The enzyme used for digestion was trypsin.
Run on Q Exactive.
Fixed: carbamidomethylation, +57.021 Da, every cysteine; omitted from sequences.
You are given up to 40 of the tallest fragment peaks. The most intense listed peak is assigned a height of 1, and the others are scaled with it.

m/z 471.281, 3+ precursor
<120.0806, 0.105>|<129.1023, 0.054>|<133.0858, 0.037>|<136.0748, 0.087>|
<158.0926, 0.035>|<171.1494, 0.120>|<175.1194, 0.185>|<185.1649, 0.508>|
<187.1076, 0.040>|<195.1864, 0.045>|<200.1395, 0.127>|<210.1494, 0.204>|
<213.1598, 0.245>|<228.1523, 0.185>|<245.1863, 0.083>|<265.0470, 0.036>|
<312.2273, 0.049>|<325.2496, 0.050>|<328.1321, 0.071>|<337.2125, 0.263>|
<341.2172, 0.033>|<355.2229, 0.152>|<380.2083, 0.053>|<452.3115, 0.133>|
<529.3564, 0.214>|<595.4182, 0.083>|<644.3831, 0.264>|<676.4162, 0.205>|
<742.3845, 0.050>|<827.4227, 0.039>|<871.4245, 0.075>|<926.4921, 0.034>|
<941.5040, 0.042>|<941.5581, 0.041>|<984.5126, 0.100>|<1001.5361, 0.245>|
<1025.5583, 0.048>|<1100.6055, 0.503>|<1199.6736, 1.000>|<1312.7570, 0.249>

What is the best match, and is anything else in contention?
1) VLVVLEDDRVVR (prob. 99%)

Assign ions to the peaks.
- 158.09: y1-17
- 175.12: y1
- 185.16: a2
- 213.16: b2
- 312.23: b3
- 380.21: y6^2
- 529.36: y4
- 644.38: y5
- 742.38: y6-17
- 871.42: y7-17
- 984.51: y8-17
- 1001.54: y8
- 1100.61: y9
- 1199.67: y10
- 1312.76: y11

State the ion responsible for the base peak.
The peak at m/z 1199.6736 is y10: the last 10 residues (VVLEDDRVVR), charge 1+.

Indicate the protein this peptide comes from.
AAA+ ATPase domain-containing protein (LOC112294509, A0A2K1J4S3, Physcomitrium patens), residues 245 to 256.